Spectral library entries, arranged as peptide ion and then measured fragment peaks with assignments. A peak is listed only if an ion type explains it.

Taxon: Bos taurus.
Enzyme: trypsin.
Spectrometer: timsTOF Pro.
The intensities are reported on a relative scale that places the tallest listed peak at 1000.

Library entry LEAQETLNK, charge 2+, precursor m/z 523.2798
215.14,68 a2
243.13,146 b2
243.14,136 y2-H2O
261.15,166 y2
329.14,103 internal-EAQ
475.29,318 y4
604.33,629 y5
715.36,496 y6-NH3
732.39,375 y6
786.39,194 y7-NH3
803.42,1000 y7
914.45,148 y8-H2O
932.46,600 y8
How sure: confident

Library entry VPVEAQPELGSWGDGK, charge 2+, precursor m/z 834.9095
425.23,52 b4
468.28,19 a5
496.28,29 b5
525.26,14 internal-PVEAQ
607.31,10 b6-NH3
624.33,86 b6
687.32,14 y13(2+)
706.31,46 y7
736.85,14 y14(2+)
819.39,18 y8
826.40,13 precursor-NH3(2+)
1045.49,223 y10
1569.74,73 y15
1668.81,1000 precursor
How sure: confident